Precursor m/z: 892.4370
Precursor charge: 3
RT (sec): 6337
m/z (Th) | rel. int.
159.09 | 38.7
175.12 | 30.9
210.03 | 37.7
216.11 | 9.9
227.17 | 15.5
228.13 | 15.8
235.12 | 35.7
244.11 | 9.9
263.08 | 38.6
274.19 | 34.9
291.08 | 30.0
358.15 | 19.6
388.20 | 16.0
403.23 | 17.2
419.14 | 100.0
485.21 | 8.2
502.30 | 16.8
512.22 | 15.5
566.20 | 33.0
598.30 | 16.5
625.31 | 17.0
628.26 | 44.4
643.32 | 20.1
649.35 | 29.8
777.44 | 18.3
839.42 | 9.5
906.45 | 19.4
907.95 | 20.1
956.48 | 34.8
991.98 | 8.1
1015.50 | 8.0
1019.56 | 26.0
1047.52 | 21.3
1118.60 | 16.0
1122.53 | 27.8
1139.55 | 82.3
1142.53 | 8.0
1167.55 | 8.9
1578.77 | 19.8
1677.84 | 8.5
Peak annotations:
175.12 y1
263.08 a2
274.19 y2
291.08 b2
403.23 y3
419.14 b3
502.30 y4
566.20 b4
1019.56 y8
Proposed peptide: C(+39.99)FQFQAPHVKSDEVQNFKVEVR
Conf.: 0.40
Runners-up: something unlisted (confidence 0.60)
Measured neutral mass: 2674.289 Da

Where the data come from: Organism: Salmo salar. Atlantic salmon were fed a fishmeal control diet or diets with soybean meal and/or Candida utilis yeast to study distal intestine responses and plasma proteome changes. Plasma from four fish per diet (fishmeal, soybean meal, soybean meal plus 200 g/kg C. utilis, fishmeal plus 200 g/kg C. utilis) was sampled after 30 days of feeding and analysed by label-free proteomics. Sample conditions: material: blood plasma. Proteolysis was carried out with trypsin. Mass spectrometer used: Q Exactive.